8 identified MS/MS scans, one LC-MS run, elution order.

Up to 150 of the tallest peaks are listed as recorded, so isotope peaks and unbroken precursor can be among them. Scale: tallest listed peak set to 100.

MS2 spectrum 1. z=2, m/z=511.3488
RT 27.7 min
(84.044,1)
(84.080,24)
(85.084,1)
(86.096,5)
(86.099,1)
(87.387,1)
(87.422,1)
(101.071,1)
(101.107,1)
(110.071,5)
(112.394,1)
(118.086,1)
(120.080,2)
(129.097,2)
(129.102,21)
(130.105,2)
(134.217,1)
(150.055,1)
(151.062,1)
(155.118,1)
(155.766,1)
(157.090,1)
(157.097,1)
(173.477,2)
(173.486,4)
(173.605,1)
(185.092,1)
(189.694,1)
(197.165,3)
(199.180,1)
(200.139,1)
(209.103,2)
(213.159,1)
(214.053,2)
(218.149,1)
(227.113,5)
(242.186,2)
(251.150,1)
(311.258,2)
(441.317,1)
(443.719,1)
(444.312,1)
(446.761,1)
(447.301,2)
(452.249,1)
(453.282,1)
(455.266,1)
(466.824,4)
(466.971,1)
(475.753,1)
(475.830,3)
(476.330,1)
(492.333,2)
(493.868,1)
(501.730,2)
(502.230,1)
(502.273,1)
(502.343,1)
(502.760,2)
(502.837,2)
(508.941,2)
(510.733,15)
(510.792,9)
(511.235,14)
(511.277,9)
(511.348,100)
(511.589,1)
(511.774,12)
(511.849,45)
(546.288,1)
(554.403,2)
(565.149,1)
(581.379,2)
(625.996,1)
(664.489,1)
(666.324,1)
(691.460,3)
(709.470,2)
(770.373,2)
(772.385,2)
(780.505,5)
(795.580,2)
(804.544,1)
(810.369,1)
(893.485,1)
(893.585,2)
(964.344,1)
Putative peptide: KLAKKILHA
Confidence: very strong
Other candidates: -
Fragment assignments: 227.113 (y2), 453.282 (y4), 581.379 (y5), 709.470 (y6), 780.505 (y7), 893.585 (y8), 447.301 (y8^2+), 242.186 (b2), 441.317 (b4), 795.580 (b7), 466.824 (b8^2+), 209.103 (y2-H2O), 664.489 (b6-H2O), 101.107 (a1), 502.343 (precursor-H2O^2+), 502.837 (precursor-NH3^2+), 511.348 (precursor^2+), 84.080 (immonium K-NH3), 86.096 (immonium L/I), 110.071 (immonium H), 85.084 (immonium K-NH3 M+1), 511.849 (precursor^2+ M+1)

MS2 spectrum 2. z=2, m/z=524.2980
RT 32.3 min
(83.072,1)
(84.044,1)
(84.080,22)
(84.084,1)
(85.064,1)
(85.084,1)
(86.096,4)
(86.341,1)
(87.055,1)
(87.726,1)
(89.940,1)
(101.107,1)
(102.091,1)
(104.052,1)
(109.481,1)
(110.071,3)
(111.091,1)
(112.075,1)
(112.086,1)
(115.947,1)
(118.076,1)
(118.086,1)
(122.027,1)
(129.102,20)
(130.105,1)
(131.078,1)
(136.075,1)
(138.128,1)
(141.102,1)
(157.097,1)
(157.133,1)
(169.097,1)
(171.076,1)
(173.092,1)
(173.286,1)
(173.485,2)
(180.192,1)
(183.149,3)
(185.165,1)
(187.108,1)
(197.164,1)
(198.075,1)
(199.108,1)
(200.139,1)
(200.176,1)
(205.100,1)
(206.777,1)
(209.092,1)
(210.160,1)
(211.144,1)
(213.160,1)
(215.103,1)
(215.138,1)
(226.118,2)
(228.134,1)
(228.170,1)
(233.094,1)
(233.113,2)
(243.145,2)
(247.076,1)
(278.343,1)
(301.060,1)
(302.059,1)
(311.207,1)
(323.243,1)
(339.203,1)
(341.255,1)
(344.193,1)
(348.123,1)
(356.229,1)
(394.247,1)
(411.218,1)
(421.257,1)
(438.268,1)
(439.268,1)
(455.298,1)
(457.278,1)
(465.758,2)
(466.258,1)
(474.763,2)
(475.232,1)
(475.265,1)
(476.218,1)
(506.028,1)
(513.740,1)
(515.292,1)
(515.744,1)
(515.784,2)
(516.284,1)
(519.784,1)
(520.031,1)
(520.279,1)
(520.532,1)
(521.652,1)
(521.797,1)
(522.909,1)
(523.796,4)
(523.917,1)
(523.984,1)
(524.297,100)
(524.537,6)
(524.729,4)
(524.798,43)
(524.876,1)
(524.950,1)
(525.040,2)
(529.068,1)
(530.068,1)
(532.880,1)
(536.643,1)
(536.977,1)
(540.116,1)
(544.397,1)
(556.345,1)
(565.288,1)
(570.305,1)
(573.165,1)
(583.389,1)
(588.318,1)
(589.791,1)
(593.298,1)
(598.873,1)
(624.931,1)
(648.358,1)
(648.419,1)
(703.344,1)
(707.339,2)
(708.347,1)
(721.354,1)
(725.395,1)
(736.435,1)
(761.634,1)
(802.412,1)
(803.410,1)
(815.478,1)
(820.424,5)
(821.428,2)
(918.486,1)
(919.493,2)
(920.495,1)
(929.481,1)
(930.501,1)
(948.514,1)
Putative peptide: KVLNKTMDV
Confidence: very strong
Other candidates: -
Fragment assignments: 118.086 (y1), 233.113 (y2), 593.298 (y5), 707.339 (y6), 820.424 (y7), 919.493 (y8), 228.170 (b2), 341.255 (b3), 455.298 (b4), 583.389 (b5), 815.478 (b7), 930.501 (b8), 465.758 (b8^2+), 215.103 (y2-H2O), 802.412 (y7-H2O), 210.160 (b2-H2O), 211.144 (b2-NH3), 323.243 (b3-H2O), 438.268 (b4-NH3), 101.107 (a1), 200.176 (a2), 515.292 (precursor-H2O^2+), 515.784 (precursor-NH3^2+), 524.297 (precursor^2+), 344.193 (internal NKT), 348.123 (internal TMD), 356.229 (internal LNK), 457.278 (internal LNKT), 475.232 (internal NKTM), 476.218 (internal KTMD), 84.080 (immonium K-NH3), 86.096 (immonium L/I), 87.055 (immonium N), 104.052 (immonium M), 85.084 (immonium K-NH3 M+1), 466.258 (b8^2+ M+1), 516.284 (precursor-NH3^2+ M+1), 524.798 (precursor^2+ M+1), 708.347 (y6 M+1), 803.410 (y7-H2O M+1), 821.428 (y7 M+1), 920.495 (y8 M+1)

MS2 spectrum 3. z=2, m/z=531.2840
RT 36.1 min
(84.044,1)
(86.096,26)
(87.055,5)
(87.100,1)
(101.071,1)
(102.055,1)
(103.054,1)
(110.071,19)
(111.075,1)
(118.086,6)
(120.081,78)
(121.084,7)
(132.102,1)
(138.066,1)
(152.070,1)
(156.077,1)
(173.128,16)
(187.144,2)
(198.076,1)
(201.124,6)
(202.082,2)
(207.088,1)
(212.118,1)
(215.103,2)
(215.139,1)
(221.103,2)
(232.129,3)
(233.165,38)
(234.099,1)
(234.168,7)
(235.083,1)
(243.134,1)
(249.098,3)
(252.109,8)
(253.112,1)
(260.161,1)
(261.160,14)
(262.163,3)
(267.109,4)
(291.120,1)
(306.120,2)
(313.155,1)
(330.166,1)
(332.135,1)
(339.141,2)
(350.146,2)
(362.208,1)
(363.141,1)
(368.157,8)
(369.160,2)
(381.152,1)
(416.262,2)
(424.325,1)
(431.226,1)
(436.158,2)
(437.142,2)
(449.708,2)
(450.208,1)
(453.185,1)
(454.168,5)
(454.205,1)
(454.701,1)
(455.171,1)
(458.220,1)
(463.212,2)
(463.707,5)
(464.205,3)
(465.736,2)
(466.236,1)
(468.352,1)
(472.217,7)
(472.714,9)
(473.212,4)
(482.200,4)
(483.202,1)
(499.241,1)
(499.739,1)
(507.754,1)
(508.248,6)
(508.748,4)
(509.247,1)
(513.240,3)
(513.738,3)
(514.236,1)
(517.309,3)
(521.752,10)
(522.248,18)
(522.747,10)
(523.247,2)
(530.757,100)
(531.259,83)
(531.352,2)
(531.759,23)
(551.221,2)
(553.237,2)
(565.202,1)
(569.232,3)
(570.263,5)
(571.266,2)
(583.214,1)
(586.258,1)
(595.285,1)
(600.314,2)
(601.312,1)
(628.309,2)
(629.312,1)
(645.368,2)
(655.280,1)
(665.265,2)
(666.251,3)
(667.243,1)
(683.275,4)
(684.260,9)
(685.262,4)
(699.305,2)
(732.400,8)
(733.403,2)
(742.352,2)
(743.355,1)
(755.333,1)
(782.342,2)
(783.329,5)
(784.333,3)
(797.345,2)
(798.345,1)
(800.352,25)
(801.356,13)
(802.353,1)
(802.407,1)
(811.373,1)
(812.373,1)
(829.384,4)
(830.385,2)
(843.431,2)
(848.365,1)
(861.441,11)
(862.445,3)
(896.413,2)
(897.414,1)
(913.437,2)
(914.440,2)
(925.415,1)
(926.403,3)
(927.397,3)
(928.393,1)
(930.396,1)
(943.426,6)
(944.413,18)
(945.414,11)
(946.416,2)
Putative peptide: SLESQTRQL
Confidence: very strong
Other candidates: -
Fragment assignments: 132.102 (y1), 260.161 (y2), 416.262 (y3), 517.309 (y4), 645.368 (y5), 732.400 (y6), 861.441 (y7), 431.226 (y7^2+), 201.124 (b2), 330.166 (b3), 802.407 (b7), 465.736 (b8^2+), 243.134 (y2-NH3), 843.431 (y7-H2O), 913.437 (b8-NH3), 173.128 (a2), 84.044 (immonium E-H2O), 86.096 (immonium L/I), 101.071 (immonium Q), 102.055 (immonium E), 87.100 (immonium L/I M+1), 466.236 (b8^2+ M+1), 733.403 (y6 M+1), 862.445 (y7 M+1), 914.440 (b8-NH3 M+1)
Probably co-isolated: FLTEHNSNV/2 at m/z 530.76, with 118.086 (y1), 232.129 (y2), 261.160 (b2), 362.208 (b3), 570.263 (y5), 628.309 (b5), 699.305 (y6), 742.352 (b6), 800.352 (y7), 829.384 (b7), 943.426 (b8)

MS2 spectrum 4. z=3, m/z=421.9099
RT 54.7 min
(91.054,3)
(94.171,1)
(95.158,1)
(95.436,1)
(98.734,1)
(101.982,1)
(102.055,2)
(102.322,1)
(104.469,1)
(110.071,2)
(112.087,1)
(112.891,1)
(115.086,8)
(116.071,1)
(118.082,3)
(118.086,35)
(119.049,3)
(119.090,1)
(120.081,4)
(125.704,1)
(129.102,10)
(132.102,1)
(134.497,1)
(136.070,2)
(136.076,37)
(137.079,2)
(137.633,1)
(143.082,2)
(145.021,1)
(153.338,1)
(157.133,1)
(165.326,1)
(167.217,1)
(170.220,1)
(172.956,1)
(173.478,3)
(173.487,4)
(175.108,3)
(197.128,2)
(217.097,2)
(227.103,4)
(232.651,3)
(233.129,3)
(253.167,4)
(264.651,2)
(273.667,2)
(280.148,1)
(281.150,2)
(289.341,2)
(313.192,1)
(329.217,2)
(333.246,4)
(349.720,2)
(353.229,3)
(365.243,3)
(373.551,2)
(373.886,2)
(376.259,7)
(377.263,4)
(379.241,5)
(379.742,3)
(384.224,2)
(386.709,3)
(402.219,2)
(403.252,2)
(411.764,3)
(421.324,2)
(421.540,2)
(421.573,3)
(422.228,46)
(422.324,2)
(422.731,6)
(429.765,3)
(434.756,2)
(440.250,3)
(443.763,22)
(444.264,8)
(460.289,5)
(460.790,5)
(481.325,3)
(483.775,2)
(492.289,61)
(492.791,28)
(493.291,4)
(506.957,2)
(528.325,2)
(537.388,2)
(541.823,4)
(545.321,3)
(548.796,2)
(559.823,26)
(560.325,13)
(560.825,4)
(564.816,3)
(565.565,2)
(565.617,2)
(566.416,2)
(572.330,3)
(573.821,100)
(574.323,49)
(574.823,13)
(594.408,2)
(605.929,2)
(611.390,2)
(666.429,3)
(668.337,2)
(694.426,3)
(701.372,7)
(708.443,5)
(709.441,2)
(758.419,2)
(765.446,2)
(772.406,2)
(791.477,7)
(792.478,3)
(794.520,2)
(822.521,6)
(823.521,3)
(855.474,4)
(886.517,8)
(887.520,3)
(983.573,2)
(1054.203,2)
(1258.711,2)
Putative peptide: KM(+15.99)LRIVEPYV
Confidence: very strong
Other candidates: -
Fragment assignments: 118.086 (y1), 281.150 (y2), 545.321 (b4), 379.241 (b6^2+), 886.517 (b7), 443.763 (b7^2+), 983.573 (b8), 492.289 (b8^2+), 573.821 (b9^2+), 481.325 (b4-CH4SO), 264.651 (b4-NH3^2+), 594.408 (b5-CH4SO), 822.521 (b7-CH4SO), 434.756 (b7-H2O^2+), 483.775 (b8-NH3^2+), 564.816 (b9-H2O^2+), 227.103 (internal EP), 102.055 (immonium E), 112.087 (immonium R-NH3), 136.076 (immonium Y), 119.090 (y1 M+1), 137.079 (immonium Y M+1), 379.742 (b6^2+ M+1), 444.264 (b7^2+ M+1), 492.791 (b8^2+ M+1), 493.291 (b8^2+ M+2), 574.323 (b9^2+ M+1), 574.823 (b9^2+ M+2), 823.521 (b7-CH4SO M+1), 887.520 (b7 M+1)

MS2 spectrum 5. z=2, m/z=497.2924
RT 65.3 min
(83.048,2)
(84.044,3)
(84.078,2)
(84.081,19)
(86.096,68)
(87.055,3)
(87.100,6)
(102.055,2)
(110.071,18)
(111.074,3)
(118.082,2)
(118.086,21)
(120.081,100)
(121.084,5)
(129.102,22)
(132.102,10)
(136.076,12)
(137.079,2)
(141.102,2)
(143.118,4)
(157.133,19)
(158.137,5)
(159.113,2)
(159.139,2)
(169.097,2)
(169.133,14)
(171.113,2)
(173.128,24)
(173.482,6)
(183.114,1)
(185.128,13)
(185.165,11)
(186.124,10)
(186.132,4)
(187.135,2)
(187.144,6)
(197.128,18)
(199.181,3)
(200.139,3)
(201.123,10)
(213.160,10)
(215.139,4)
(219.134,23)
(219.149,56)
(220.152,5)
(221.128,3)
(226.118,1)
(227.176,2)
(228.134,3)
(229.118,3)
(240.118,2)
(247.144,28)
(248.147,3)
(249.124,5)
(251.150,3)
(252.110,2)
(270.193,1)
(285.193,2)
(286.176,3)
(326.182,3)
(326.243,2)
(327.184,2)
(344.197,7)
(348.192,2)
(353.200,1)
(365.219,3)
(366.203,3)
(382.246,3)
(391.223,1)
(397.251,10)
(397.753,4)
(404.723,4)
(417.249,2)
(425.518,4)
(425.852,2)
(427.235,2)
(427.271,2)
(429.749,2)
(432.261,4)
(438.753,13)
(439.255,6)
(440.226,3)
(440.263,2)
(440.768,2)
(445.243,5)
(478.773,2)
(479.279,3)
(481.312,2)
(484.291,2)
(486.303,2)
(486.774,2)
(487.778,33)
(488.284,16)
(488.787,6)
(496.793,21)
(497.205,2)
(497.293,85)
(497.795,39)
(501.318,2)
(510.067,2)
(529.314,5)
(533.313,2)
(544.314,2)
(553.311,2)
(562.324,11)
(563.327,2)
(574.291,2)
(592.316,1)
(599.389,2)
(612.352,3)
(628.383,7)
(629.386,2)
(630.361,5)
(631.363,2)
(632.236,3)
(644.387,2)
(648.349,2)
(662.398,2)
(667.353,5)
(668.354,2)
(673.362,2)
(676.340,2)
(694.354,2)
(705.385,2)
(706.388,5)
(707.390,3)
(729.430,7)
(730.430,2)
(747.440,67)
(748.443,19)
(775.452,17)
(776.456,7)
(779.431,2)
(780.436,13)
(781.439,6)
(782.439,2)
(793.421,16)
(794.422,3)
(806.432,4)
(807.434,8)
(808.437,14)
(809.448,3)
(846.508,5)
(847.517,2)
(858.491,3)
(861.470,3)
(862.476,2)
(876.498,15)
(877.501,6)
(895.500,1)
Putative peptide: FVGKPVFTV
Confidence: very strong
Other candidates: -
Fragment assignments: 118.086 (y1), 219.134 (y2), 366.203 (y3), 562.324 (y5), 747.440 (y7), 846.508 (y8), 247.144 (b2), 432.261 (b4), 529.314 (b5), 628.383 (b6), 775.452 (b7), 876.498 (b8), 438.753 (b8^2+), 201.123 (y2-H2O), 348.192 (y3-H2O), 544.314 (y5-H2O), 729.430 (y7-H2O), 365.219 (y7-H2O^2+), 858.491 (b8-H2O), 429.749 (b8-H2O^2+), 219.149 (a2), 501.318 (a5), 497.293 (precursor^2+), 169.133 (internal PV-CO), 186.124 (internal GK), 197.128 (internal PV), 221.128 (internal FT-CO), 249.124 (internal FT), 285.193 (internal VGK), 344.197 (internal PVF), 382.246 (internal VGKP), 445.243 (internal PVFT), 84.081 (immonium K-NH3), 120.081 (immonium F), 121.084 (immonium F M+1), 220.152 (a2 M+1), 248.147 (b2 M+1), 439.255 (b8^2+ M+1), 497.795 (precursor^2+ M+1), 563.327 (y5 M+1), 629.386 (b6 M+1), 730.430 (y7-H2O M+1), 748.443 (y7 M+1), 776.456 (b7 M+1), 847.517 (y8 M+1), 877.501 (b8 M+1)
Probably co-isolated: VLLNINHGL/2 at m/z 496.80, with 132.102 (y1), 213.160 (b2), 326.182 (y3), 326.243 (b3), 440.226 (y4), 553.311 (y5), 667.353 (y6), 780.436 (y7)

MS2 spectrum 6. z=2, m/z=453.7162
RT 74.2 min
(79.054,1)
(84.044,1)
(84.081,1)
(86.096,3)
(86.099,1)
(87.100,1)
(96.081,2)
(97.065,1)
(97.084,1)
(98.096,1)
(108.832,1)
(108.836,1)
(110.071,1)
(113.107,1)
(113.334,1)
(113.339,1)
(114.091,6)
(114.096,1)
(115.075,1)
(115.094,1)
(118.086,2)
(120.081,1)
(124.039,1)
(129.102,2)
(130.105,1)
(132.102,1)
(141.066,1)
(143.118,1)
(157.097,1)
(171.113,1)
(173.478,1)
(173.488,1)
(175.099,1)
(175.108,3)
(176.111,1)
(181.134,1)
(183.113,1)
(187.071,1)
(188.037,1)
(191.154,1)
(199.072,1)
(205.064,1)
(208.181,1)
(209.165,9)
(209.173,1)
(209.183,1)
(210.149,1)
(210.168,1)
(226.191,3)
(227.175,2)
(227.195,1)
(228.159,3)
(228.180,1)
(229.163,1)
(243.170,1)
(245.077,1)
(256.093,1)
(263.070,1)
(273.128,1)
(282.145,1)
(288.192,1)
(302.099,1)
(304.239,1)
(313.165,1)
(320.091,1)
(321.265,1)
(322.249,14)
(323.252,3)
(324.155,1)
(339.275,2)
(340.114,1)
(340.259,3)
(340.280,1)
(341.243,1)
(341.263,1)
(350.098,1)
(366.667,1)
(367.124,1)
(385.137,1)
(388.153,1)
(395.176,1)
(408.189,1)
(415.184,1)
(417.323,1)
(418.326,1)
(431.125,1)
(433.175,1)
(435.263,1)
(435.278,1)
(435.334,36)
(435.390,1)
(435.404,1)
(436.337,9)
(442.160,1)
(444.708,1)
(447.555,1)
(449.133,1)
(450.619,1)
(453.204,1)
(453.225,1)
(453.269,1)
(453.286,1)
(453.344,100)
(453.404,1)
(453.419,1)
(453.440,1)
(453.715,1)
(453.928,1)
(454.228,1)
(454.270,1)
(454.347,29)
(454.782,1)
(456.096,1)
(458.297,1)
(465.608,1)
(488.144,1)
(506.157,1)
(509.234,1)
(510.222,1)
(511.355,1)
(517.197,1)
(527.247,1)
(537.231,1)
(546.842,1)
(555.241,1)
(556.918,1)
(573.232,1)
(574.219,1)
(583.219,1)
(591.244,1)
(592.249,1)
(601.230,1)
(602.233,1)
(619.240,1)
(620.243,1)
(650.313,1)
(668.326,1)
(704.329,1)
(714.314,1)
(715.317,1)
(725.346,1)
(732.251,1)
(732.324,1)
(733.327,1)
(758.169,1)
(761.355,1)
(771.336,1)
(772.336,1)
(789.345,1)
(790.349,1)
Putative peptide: GM(+15.99)DEGLLGV
Confidence: strong
Other candidates: -
Fragment assignments: 118.086 (y1), 175.108 (y2), 288.192 (y3), 458.297 (y5), 205.064 (b2), 320.091 (b3), 449.133 (b4), 506.157 (b5), 619.240 (b6), 732.324 (b7), 789.345 (b8), 157.097 (y2-H2O), 141.066 (b2-CH4SO), 256.093 (b3-CH4SO), 385.137 (b4-CH4SO), 431.125 (b4-H2O), 442.160 (b5-CH4SO), 488.144 (b5-H2O), 555.241 (b6-CH4SO), 601.230 (b6-H2O), 668.326 (b7-CH4SO), 714.314 (b7-H2O), 725.346 (b8-CH4SO), 771.336 (b8-H2O), 591.244 (a6), 704.329 (a7), 761.355 (a8), 444.708 (precursor-H2O^2+), 453.715 (precursor^2+), 84.044 (immonium E-H2O), 86.096 (immonium L/I), 87.100 (immonium L/I M+1), 176.111 (y2 M+1), 592.249 (a6 M+1), 602.233 (b6-H2O M+1), 620.243 (b6 M+1), 715.317 (b7-H2O M+1), 733.327 (b7 M+1), 772.336 (b8-H2O M+1), 790.349 (b8 M+1)

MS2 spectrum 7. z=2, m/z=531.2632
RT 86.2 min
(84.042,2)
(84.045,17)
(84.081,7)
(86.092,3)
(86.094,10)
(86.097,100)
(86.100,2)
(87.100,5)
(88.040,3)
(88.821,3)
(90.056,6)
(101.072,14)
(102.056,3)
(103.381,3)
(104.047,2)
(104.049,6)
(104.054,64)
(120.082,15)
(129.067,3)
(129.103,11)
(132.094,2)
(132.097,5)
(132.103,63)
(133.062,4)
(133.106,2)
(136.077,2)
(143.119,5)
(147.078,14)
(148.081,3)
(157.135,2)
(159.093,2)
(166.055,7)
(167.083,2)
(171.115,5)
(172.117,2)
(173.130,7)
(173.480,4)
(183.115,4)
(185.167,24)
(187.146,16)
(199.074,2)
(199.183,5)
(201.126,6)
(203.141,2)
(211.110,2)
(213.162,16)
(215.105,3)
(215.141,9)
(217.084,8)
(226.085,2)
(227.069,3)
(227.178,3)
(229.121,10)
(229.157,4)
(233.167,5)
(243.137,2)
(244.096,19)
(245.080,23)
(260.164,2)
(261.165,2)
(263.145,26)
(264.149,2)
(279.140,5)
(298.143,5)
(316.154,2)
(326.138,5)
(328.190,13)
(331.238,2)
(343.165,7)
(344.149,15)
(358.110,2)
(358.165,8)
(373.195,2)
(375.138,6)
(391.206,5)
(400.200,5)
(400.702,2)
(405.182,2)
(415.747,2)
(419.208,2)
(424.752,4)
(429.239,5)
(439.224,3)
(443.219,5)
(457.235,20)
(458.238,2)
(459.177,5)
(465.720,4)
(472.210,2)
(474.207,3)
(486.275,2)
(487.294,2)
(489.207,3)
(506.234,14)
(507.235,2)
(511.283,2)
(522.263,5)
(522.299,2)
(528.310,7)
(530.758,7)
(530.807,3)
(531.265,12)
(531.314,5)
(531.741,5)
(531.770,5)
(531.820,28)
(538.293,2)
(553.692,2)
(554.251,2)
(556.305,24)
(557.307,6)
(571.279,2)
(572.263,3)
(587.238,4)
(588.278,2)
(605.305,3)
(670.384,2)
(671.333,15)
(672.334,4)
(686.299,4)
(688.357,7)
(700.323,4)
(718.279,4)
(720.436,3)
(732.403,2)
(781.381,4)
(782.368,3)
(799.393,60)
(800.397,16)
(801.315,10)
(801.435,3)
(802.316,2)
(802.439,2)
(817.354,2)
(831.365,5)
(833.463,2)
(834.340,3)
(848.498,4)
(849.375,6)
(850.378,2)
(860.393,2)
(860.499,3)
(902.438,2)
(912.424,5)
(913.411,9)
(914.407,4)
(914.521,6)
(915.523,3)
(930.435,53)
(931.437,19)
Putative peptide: VLDEVDQML
Confidence: very strong
Other candidates: -
Fragment assignments: 132.103 (y1), 263.145 (y2), 391.206 (y3), 506.234 (y4), 605.305 (y5), 849.375 (y7), 213.162 (b2), 328.190 (b3), 457.235 (b4), 556.305 (b5), 671.333 (b6), 799.393 (b7), 930.435 (b8), 373.195 (y3-H2O), 489.207 (y4-NH3), 588.278 (y5-NH3), 831.365 (y7-H2O), 439.224 (b4-H2O), 538.293 (b5-H2O), 781.381 (b7-H2O), 782.368 (b7-NH3), 912.424 (b8-H2O), 913.411 (b8-NH3), 185.167 (a2), 429.239 (a4), 528.310 (a5), 902.438 (a8), 522.263 (precursor-H2O^2+), 201.126 (internal LD-CO), 215.105 (internal VD), 217.084 (internal DE-CO), 227.069 (internal DE-H2O), 229.121 (internal LD), 244.096 (internal DQ), 245.080 (internal DE), 326.138 (internal DEV-H2O), 343.165 (internal VDQ), 344.149 (internal DEV), 358.165 (internal LDE), 375.138 (internal DQM), 459.177 (internal DEVD), 472.210 (internal EVDQ), 474.207 (internal VDQM), 84.045 (immonium E-H2O), 86.097 (immonium L/I), 88.040 (immonium D), 101.072 (immonium Q), 102.056 (immonium E), 104.054 (immonium M), 87.100 (immonium L/I M+1), 133.106 (y1 M+1), 264.149 (y2 M+1), 458.238 (b4 M+1), 507.235 (y4 M+1), 557.307 (b5 M+1), 672.334 (b6 M+1), 800.397 (b7 M+1), 850.378 (y7 M+1), 914.407 (b8-NH3 M+1), 931.437 (b8 M+1)
Probably co-isolated: TLQEFLKLA/2 at m/z 531.81, with 90.056 (y1), 203.141 (y2), 215.141 (b2), 331.238 (y3), 720.436 (y6), 732.403 (b6), 848.498 (y7), 860.499 (b7)

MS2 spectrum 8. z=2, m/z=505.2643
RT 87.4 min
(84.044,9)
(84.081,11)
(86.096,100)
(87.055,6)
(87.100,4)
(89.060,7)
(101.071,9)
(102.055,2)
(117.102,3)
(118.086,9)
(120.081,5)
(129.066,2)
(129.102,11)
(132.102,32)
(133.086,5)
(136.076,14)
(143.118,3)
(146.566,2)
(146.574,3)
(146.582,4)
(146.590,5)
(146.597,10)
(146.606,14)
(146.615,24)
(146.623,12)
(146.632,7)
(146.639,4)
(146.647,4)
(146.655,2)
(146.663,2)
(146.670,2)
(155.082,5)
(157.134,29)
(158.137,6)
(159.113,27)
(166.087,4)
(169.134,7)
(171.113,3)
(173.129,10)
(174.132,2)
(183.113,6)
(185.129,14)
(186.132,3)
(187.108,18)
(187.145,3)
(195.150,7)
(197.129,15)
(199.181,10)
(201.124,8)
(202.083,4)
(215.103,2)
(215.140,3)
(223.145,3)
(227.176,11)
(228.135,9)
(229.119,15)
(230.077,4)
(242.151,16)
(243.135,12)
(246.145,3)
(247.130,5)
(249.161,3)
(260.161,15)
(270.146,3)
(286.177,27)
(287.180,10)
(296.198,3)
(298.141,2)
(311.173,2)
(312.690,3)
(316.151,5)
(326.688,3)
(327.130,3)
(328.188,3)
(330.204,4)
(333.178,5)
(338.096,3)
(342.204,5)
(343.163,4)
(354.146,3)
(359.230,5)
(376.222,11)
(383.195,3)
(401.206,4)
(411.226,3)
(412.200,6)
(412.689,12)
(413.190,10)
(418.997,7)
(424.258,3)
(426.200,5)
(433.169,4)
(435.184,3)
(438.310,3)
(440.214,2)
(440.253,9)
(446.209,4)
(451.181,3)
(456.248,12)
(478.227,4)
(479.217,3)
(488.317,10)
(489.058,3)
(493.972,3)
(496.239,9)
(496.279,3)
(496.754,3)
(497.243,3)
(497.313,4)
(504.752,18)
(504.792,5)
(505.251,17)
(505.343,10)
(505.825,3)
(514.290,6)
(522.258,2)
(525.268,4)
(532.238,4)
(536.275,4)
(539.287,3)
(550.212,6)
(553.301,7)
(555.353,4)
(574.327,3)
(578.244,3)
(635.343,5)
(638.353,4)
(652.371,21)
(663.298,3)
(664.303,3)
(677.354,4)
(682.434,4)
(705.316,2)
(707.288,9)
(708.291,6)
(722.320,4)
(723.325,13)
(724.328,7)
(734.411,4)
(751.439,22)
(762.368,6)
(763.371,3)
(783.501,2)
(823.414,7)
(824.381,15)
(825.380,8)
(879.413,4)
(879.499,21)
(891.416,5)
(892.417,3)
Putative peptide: SVVDLYSNL
Confidence: very strong
Other candidates: -
Fragment assignments: 132.102 (y1), 246.145 (y2), 333.178 (y3), 496.239 (y4), 823.414 (y7), 187.108 (b2), 286.177 (b3), 401.206 (b4), 514.290 (b5), 677.354 (b6), 228.135 (y2-H2O), 229.119 (y2-NH3), 316.151 (y3-NH3), 478.227 (y4-H2O), 479.217 (y4-NH3), 383.195 (b4-H2O), 496.279 (b5-H2O), 159.113 (a2), 496.754 (precursor-NH3^2+), 328.188 (internal VDL), 86.096 (immonium L/I), 87.055 (immonium N), 136.076 (immonium Y), 87.100 (immonium L/I M+1), 287.180 (b3 M+1), 497.243 (y4 M+1)

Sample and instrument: organism=Homo sapiens. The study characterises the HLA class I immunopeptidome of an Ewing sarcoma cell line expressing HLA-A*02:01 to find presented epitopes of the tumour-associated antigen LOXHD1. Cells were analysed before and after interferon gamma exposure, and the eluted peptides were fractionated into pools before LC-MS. Which protease was used? None; the peptides were measured undigested. Data were collected with HCD fragmentation on Orbitrap Fusion.